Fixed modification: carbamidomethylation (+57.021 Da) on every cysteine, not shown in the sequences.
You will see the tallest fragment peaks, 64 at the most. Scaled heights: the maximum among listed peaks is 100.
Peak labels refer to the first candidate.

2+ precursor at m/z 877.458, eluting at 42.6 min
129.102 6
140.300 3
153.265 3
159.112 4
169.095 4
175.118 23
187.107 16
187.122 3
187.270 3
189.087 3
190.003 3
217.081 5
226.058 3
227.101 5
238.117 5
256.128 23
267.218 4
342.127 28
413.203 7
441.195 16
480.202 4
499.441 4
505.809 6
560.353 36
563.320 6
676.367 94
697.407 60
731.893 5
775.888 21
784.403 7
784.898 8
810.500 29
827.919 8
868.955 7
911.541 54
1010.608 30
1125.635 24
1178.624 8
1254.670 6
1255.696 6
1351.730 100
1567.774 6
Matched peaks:
159.112  a2
169.095  b2-H2O
175.118  y1
187.107  b2
189.087  int SE-CO
217.081  int SE
227.101  int EP
256.128  b3-H2O
342.127  int PED
441.195  int PEDV
505.809  y9^2
560.353  y5
563.320  y10^2
676.367  y12^2
697.407  y6
731.893  y13-H2O^2
775.888  y14-NH3^2
784.403  y14^2
784.898  y14^2 isotope
810.500  y7
827.919  y15^2
911.541  y8
1010.608  y9
1125.635  y10
1254.670  y11
1351.730  y12
Plausible peptides:
1. VSSEPEDVTIHSGLKR [99%]
Modifications: none; Chemical formula: C74H124N22O27; Theoretical neutral mass: 1752.9006 Da; Bond coverage: 11 of 15; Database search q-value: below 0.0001; Order not fixed by the main ion series: S3-E4, S12-K15

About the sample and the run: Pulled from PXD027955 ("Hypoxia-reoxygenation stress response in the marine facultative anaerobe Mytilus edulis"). Taxonomy: Mytilus edulis. Experimental condition: material: digestive gland mitochondria; extract: phosphoprotein enrichment; treatment: normoxic control. Digestion enzyme: trypsin. Instrument of acquisition: Q Exactive.